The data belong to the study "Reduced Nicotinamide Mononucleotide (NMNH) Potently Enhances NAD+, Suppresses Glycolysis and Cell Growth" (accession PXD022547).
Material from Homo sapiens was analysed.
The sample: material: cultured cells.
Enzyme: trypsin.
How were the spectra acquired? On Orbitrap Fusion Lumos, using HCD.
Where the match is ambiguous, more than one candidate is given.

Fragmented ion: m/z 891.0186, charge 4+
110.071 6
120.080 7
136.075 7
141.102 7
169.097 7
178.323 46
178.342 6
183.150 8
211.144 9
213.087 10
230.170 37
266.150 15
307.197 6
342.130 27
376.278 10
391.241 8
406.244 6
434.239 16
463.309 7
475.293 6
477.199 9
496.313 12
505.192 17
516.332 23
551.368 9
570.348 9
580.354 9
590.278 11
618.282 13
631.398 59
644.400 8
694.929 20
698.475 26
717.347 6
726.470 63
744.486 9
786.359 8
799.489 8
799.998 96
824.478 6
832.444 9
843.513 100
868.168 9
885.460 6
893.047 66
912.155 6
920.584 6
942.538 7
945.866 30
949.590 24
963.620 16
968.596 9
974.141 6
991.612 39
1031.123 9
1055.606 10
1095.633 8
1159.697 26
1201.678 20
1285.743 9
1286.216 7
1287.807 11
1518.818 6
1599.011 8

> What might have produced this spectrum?
ASK[TMT6plex]PLPPAPAPDEYLVSPITGEK[TMT6plex]IPASK[TMT6plex] [0.99]

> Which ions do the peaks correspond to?
843.513 y12++ | 799.998 y11++ | 893.047 y13++ | 726.470 b5 | 631.398 y4 | 991.612 b8 | 230.170 tag ion | 945.866 y23+++ | 342.130 int PDE | 1159.697 b10 | 698.475 a5 | 949.590 y14++ | 516.332 b3 | 694.929 y9++ | 1201.678 y18++ | 505.192 int PDEY | 434.239 int PPAPA | 963.620 a8 | 266.150 int PPA | 496.313 b8++ | 1287.807 y8 | 213.087 int PD | 376.278 y1 | 1031.123 y15++ | 211.144 int PL | 744.486 y5 | 580.354 b10++ | 832.444 b14++ | 1285.743 y20++ | 551.368 y6++ | 644.400 y8++ | 183.150 int PL-CO | 1599.011 y11 | 1095.633 y16++ | 463.309 y2 | 141.102 int PA-CO | 136.075 imm Y | 169.097 int PA | 717.347 int PDEYLV | 920.584 b7 | 307.197 b4++

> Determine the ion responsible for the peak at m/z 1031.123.
At m/z 1031.123 the ion is y15++, which denotes the last 15 residues (YLVSPITGEKIPASK), charge 2+.